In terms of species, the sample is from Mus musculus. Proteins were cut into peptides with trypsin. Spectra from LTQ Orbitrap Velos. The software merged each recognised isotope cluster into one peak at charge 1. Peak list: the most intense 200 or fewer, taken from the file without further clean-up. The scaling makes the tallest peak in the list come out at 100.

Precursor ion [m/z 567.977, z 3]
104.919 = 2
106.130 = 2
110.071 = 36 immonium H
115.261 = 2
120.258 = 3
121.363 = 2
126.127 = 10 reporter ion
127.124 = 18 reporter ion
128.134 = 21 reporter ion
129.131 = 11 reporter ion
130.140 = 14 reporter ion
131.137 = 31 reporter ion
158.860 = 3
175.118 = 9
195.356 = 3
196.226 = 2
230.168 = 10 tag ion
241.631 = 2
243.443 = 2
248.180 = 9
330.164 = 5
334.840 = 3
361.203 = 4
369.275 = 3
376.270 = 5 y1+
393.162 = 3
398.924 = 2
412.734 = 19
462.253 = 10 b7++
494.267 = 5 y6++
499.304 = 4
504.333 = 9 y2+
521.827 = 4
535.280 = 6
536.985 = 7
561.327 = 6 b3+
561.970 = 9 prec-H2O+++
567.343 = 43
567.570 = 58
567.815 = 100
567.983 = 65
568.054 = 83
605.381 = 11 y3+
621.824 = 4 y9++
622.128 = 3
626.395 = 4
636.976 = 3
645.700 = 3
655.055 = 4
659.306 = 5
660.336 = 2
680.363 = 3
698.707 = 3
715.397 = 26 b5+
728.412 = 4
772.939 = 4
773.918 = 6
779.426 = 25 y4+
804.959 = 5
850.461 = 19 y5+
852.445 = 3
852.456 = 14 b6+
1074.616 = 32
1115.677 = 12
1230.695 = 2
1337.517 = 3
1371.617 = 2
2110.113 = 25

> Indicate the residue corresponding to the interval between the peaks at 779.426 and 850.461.
That is a gap of 71.035, so it matches alanine (A) (residue mass 71.037).

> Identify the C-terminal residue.
The residue is lysine (K).

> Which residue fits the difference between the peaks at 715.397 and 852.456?
The gap is 137.059, which matches histidine (H), residue mass 137.059.

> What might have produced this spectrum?
(tmt)-MVTPGHAC(pam)TQK(tmt)
Conf.: 99%

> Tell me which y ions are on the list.
y1, y2, y3, y4, y5, y6 and y9.

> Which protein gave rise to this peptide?
Fructose-bisphosphate aldolase A (Aldoa, P05064), residues 233 to 243; number of other genes with the same peptide: 1.

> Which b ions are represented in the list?
b3, b5, b6 and b7.